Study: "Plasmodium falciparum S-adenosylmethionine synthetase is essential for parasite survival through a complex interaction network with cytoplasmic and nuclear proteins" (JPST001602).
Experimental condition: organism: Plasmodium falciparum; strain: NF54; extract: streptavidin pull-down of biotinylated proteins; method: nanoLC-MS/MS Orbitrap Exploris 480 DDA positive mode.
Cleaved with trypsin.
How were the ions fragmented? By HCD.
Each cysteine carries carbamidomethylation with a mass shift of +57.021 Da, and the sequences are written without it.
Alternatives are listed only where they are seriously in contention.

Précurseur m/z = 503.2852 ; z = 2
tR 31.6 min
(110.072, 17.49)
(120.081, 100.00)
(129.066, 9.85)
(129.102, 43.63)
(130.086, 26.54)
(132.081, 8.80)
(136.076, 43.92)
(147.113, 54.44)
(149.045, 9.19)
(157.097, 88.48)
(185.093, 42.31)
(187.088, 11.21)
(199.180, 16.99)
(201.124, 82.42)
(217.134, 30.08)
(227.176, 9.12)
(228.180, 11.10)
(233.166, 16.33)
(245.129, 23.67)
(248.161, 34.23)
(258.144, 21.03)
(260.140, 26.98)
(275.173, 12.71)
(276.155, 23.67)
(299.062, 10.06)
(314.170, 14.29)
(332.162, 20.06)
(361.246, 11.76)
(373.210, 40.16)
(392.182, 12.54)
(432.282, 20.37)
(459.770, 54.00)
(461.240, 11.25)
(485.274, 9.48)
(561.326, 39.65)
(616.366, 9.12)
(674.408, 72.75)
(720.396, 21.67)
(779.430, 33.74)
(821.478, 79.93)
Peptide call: SPFLEALTK (high)
Mods: none; Calculated mass: 1004.5542 Da; Precursor mass error: +1.6 ppm; Intensity explained: 63%; Precursor neutral mass: 1004.556 Da; Specificity: one end was not made by the enzyme; Residues whose order the peaks leave open: none
Assigned peaks: y1 +K (147.113), y2 +T (248.161), y3 +L (361.246), y4 +A (432.282), y5 +E (561.326), y6 +L (674.408), y7 +F (821.478), y8++ +P (459.770), b2 +SP (185.093), b3 +F (332.162), y1-H2O (129.102), y1-NH3 (130.086), a2 (157.097), int PF-CO (217.134), int PF (245.129), int LEA (314.170), int FLEA (461.240), imm. F (120.081)